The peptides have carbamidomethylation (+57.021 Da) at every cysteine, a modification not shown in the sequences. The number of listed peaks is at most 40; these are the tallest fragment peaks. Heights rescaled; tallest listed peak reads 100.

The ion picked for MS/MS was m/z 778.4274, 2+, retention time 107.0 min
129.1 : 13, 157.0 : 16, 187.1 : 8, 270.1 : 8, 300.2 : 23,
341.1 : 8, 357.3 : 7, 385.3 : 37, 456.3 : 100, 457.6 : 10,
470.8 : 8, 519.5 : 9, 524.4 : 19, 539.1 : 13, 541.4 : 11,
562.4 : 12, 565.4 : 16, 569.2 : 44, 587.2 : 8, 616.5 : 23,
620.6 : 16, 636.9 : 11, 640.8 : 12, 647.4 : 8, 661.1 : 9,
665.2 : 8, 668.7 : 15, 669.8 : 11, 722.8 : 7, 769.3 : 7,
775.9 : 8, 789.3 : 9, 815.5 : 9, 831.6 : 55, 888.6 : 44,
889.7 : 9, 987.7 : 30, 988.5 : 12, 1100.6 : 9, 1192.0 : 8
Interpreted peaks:
- 456.3: b4
- 831.6: y8
- 888.6: y9
- 569.2: b5
- 385.3: b3
- 987.7: y10
- 616.5: y6-NH3
- 157.0: b1
- 668.7: b6
- 129.1: a1
- 562.4: y5
- 541.4: a5
- 1100.6: y11
- 889.7: y9 isotope
- 270.1: b2
- 357.3: a3
- 769.3: prec-H2O++
Possible sequences:
1. (carb)-ILDALVGPTASQATR [90%]
Elemental formula: C66H114N20O23
Backbone bonds with an ion: 8 of 14
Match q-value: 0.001
From protein: ATP-dependent protease ATPase subunit HslU (hslU, A9W0F3)
Position in protein: 131-145
Taxon: Methylorubrum extorquens
Precursor neutral mass: 1554.840 Da

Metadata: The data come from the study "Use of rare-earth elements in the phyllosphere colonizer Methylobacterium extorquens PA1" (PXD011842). The biological material was derived from Methylorubrum extorquens PA1. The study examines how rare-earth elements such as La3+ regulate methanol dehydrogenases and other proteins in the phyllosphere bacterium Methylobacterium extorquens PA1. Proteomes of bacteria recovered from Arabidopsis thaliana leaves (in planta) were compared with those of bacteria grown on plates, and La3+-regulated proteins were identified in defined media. Experimental condition: strain: PA1; material: bacterial cells. The sample was digested using trypsin. Precursors were fragmented using HCD; instrument: Orbitrap Fusion. The fragment scans are low resolution (about ±0.5 m/z).